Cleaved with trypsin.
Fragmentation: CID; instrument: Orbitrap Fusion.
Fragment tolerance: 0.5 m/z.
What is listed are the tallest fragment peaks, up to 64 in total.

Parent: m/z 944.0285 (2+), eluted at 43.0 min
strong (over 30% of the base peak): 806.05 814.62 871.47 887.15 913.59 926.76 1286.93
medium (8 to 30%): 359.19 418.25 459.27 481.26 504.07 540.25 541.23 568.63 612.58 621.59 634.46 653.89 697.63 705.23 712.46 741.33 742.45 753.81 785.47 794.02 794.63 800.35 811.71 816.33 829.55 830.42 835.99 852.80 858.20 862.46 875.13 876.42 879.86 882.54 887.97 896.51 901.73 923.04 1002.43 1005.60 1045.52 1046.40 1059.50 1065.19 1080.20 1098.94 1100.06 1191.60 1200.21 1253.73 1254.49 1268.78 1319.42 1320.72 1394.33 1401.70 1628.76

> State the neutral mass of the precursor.
1886.042 Da, from (m/z − 1.00728) × 2.

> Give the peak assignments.
359.19 is y(3) +VIK; 634.46 is y(5) +FK; 876.42 is y(7) +LE; 1005.60 is y(8) +E; 785.47 is y(13)^2; 835.99 is y(14)^2 +T; 882.54 is b(8); 1253.73 is b(11) +ELE; 814.62 is b(14)^2 +FKV; 540.25 is a(5)

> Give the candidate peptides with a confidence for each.
DTTHLEGKELEFKVIK
Estimated confidence: 0.99

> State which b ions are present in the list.
b8, b11 and b14.

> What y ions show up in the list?
y3, y5, y7, y8, y13 and y14.